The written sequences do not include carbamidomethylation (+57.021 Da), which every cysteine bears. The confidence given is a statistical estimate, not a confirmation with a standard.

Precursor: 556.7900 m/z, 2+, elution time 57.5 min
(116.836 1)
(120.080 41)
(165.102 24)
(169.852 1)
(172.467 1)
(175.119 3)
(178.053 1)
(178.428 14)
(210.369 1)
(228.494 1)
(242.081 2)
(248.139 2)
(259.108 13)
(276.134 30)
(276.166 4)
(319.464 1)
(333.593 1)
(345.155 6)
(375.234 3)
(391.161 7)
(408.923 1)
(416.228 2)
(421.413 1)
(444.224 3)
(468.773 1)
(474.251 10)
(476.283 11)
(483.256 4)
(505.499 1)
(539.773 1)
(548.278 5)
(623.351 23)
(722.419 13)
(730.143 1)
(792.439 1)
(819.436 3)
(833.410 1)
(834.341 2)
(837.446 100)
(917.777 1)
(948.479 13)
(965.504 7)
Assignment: FQS[+27.9949]VFTVTR
Match probability: 90%
Molecular formula: C51H77N13O15; Monoisotopic mass: 1111.5662 Da; Error: -0.7 ppm; Backbone bonds with an ion: 8 of 8; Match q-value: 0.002; Source protein: Complement C1q subcomponent subunit C (C1QC, P02747); Taxon: Homo sapiens; Residues whose order the peaks leave open: none
Interpreted peaks: 120.080 is immonium F; 175.119 is y1; 248.139 is a2; 259.108 is b2-NH3; 276.134 is b2; 276.166 is y2; 375.234 is y3; 391.161 is b3; 474.251 is y8-H2O++; 476.283 is y4; 483.256 is y8++; 548.278 is p-NH3++; 623.351 is y5; 722.419 is y6; 819.436 is y7-H2O; 837.446 is y7; 948.479 is y8-NH3; 965.504 is y8

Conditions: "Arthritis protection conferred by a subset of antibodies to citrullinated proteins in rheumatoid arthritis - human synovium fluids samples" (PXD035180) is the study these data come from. organism=Homo sapiens. Synovial fluid from rheumatoid arthritis patients was subjected to immunoprecipitation with monoclonal anti-citrullinated protein antibodies (E4, L2, and the non-citrulline-binding mutant E4m) to identify captured proteins. Recorded for this sample: material: synovial fluid, immunoprecipitated; clinical group: rheumatoid arthritis. Digestion: trypsin. Instrument = Orbitrap Fusion Lumos; fragmentation = HCD.